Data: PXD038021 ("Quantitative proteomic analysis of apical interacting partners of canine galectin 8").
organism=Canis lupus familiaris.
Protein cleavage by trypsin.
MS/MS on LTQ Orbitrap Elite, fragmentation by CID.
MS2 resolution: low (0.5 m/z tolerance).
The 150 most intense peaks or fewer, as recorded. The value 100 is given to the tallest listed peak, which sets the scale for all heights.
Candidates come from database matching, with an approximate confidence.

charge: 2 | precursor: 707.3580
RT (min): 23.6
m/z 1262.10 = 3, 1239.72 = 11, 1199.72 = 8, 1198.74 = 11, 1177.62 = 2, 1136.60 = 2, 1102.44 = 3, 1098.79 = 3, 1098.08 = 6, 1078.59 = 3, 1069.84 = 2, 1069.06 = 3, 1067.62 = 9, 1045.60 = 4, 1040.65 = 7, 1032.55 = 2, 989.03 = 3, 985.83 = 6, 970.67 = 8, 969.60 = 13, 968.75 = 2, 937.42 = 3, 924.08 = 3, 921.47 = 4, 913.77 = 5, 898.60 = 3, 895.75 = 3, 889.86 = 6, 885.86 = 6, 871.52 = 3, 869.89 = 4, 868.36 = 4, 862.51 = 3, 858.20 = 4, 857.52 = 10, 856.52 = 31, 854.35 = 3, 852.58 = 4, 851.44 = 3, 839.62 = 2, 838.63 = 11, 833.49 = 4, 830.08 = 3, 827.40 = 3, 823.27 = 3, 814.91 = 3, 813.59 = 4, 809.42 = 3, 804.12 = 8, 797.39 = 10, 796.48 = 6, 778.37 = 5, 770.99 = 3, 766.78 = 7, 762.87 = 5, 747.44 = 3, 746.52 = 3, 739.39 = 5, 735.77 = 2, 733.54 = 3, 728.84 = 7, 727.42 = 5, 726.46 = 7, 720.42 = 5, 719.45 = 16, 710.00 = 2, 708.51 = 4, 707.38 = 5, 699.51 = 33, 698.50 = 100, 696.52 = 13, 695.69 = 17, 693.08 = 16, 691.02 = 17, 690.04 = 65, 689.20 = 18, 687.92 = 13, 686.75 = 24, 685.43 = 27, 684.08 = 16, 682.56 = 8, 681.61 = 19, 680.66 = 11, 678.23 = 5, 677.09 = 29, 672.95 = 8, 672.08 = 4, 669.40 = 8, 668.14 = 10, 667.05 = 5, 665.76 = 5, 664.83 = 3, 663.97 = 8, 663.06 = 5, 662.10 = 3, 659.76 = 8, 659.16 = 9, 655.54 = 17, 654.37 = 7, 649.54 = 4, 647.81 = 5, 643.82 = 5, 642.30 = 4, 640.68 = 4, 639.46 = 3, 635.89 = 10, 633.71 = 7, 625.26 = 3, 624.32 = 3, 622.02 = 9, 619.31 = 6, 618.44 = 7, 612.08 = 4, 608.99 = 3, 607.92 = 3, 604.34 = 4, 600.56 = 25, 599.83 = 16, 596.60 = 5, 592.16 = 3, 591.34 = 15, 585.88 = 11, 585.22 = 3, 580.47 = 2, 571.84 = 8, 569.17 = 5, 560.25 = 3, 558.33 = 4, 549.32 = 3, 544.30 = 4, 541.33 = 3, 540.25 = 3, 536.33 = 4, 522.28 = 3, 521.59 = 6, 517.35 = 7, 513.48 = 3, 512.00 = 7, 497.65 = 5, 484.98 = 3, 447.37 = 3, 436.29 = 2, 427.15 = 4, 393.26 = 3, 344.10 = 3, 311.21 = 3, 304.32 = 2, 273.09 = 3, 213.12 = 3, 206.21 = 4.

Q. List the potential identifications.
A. SQTGALHTTAVGDR (99%)

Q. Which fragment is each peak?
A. {"517.35": "y5", "541.33": "b6-NH3", "558.33": "b6", "599.83": "y12²⁺", "618.44": "y6", "698.50": "precursor-H2O²⁺", "719.45": "y7", "720.42": "y7 iso1", "796.48": "b8", "856.52": "y8", "857.52": "y8 iso1", "969.60": "y9", "970.67": "y9 iso1", "1040.65": "y10", "1067.62": "b11", "1198.74": "y12", "1199.72": "y12 iso1", "1239.72": "b13"}

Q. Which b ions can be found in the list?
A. b6, b8, b11 and b13.

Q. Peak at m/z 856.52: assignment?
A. m/z 856.52 is y8: the last 8 residues (HTTAVGDR), charge 1+.